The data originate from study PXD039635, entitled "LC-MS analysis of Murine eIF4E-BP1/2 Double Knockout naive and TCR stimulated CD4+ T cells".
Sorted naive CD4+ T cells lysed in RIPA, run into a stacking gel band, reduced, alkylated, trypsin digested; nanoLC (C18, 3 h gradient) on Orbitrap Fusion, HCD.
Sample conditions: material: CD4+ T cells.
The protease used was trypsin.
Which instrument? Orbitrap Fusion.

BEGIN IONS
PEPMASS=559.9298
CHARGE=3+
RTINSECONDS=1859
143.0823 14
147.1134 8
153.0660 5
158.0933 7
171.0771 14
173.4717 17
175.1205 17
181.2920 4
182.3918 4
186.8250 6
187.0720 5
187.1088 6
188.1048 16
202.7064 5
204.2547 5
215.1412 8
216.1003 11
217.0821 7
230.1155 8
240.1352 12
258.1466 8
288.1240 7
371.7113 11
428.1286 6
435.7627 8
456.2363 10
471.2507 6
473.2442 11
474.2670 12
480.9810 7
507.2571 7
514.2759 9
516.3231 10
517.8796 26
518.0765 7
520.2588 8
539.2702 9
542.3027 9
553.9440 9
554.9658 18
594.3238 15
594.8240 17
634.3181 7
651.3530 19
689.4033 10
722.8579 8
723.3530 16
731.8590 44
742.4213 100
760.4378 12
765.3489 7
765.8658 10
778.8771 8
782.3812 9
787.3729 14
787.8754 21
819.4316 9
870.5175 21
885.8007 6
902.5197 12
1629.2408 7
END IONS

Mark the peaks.
158.0933 -> y1-NH3, 175.1205 -> y1, 188.1048 -> a2, 216.1003 -> b2, 371.7113 -> y6(2+), 435.7627 -> y7(2+), 471.2507 -> int EELV, 516.3231 -> y4, 542.3027 -> y9-NH3(2+), 553.9440 -> precursor-H2O(3+), 594.3238 -> y10(2+), 594.8240 -> y10(2+)+i, 651.3530 -> y11(2+), 722.8579 -> y12-H2O(2+), 723.3530 -> y12-NH3(2+), 731.8590 -> y12(2+), 742.4213 -> y6, 782.3812 -> y13(2+), 870.5175 -> y7

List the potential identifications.
  NTC[+58.0055]NSTEKPEELVR (99%)

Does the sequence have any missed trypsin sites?
Missed sites: 0.

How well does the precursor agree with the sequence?
Referenced to the computed m/z of 559.9298, the error is 0.0 ppm.

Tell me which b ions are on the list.
b2.